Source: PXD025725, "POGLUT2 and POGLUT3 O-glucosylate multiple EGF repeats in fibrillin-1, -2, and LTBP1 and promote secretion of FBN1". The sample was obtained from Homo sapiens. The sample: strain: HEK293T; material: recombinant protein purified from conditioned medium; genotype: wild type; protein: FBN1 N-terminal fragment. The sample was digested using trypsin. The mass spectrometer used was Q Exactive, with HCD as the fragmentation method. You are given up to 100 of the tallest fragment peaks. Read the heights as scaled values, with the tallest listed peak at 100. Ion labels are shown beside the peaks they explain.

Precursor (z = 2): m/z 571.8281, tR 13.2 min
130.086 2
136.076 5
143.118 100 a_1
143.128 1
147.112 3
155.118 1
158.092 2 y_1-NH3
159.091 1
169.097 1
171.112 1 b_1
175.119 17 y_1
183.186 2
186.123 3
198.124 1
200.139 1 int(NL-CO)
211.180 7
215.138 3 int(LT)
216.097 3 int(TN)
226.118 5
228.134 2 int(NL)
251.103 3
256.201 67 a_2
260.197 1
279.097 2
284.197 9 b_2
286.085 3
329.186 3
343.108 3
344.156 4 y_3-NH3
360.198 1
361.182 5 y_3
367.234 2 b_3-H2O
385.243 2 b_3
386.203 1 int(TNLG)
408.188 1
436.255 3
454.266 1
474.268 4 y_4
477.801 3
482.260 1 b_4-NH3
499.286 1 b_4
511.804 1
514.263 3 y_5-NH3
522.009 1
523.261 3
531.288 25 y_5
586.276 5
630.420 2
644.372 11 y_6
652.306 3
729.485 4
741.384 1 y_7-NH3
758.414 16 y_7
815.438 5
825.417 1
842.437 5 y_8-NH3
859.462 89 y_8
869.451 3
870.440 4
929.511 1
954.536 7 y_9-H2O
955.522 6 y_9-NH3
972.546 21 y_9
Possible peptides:
- (cam)-LLTNLGLGER 85%
- other 15%
Modifications: carbamidomethylation on the N-terminus; Intensity explained: 82%; Bonds covered: 8 of 9; From protein: Zinc transporter ZIP10 (SLC39A10, Q9ULF5); Protein positions: 85-94; Organism: Homo sapiens